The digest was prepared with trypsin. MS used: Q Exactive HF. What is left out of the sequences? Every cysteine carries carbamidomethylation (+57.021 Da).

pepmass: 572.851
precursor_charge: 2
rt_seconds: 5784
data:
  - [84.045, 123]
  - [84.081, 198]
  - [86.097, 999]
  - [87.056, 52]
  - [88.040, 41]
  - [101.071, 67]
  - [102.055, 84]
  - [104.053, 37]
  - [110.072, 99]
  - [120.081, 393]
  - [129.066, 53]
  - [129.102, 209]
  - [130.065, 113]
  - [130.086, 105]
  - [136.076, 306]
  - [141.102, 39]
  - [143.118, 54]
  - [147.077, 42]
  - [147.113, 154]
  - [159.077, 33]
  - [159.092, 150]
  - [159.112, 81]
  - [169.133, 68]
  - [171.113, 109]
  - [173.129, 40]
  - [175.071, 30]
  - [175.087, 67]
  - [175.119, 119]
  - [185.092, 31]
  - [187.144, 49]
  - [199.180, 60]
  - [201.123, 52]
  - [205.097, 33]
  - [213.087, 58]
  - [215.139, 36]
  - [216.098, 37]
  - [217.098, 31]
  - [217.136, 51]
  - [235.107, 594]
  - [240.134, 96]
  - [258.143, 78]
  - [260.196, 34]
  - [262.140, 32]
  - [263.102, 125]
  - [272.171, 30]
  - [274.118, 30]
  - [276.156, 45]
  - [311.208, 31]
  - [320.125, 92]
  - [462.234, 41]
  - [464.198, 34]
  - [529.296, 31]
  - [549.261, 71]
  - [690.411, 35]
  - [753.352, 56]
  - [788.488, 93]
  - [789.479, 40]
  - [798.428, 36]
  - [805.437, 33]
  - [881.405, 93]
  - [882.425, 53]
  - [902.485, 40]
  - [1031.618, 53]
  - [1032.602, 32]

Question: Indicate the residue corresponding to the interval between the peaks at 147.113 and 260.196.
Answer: Difference 113.083, in line with leucine or isoleucine (L/I) (residue mass 113.084).

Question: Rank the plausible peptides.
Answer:
1. IGSVTLTNVLK (prob. 0.99)

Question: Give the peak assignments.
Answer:
Imm-K-NH3	84.081
Imm-L/I	86.097
Imm-N	87.056
y1-H2O	129.102
y1-NH3	130.086
a2	143.118
y1	147.113
b2	171.113
b3-H2O	240.134
b3	258.143
y2	260.196
y7	788.488
y10	1031.618

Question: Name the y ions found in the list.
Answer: y1, y2, y7 and y10.

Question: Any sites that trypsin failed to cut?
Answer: Count: 0.

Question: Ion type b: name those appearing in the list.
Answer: b2 and b3.